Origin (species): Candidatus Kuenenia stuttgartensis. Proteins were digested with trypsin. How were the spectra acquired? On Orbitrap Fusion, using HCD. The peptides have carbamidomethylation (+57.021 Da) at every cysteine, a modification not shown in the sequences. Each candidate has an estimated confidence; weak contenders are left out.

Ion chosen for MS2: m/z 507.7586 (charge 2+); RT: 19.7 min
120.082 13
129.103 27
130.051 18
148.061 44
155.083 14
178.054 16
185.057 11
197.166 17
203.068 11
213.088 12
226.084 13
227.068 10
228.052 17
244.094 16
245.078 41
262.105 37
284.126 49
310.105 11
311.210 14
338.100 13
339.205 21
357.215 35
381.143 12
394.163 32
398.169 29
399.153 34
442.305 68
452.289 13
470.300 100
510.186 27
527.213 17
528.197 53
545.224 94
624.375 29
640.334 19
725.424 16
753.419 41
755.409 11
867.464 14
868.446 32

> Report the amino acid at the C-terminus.
It is glutamate (E).

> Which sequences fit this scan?
  KLDIPGENE 0.99

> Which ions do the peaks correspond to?
b4 = 470.30, y5 = 545.22, a4 = 442.31, y5-NH3 = 528.20, int. PGE = 284.13, y1 = 148.06, b7 = 753.42, y2-NH3 = 245.08, y2 = 262.11, b3 = 357.22, int. PGEN = 398.17, b6 = 624.38, b3-H2O = 339.21, y1-H2O = 130.05, y5-H2O = 527.21, y2-H2O = 244.09, a7 = 725.42, b8 = 867.46, int. PG = 155.08, b4-H2O = 452.29

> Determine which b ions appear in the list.
b3, b4, b6, b7 and b8.